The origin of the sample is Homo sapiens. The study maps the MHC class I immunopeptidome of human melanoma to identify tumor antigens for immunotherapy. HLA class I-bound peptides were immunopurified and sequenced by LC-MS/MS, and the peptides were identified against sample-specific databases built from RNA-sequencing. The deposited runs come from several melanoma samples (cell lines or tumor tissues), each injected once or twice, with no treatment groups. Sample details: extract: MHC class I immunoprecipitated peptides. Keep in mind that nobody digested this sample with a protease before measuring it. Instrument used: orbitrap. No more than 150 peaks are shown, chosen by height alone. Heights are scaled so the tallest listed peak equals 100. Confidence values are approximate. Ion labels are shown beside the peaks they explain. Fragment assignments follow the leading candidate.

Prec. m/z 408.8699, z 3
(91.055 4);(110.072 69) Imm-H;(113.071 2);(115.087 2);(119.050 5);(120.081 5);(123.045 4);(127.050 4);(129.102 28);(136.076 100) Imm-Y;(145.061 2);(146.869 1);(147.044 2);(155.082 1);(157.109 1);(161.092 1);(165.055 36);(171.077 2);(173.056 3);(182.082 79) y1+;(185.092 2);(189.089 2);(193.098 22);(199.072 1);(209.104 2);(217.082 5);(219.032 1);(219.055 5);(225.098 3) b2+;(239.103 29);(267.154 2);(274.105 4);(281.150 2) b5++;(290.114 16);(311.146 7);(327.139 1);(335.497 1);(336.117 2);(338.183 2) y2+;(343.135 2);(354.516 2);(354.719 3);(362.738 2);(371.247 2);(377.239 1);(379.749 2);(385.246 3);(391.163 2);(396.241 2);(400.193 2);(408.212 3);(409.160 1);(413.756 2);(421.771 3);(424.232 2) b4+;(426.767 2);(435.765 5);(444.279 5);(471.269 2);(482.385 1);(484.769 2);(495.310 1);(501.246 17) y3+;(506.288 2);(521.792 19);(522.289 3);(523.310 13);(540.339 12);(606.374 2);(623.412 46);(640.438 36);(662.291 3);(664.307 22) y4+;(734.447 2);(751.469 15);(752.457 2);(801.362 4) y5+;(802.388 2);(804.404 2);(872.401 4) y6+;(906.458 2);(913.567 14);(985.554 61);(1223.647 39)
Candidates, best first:
1) HSKAHYYRY | 0.99
Mods: none; Elemental formula: C57H77N17O14; Mass error: +3.5 ppm; Share of listed intensity explained: 36%; Backbone bonds with an ion: 7 of 8; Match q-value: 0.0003; Precursor neutral mass: 1223.588 Da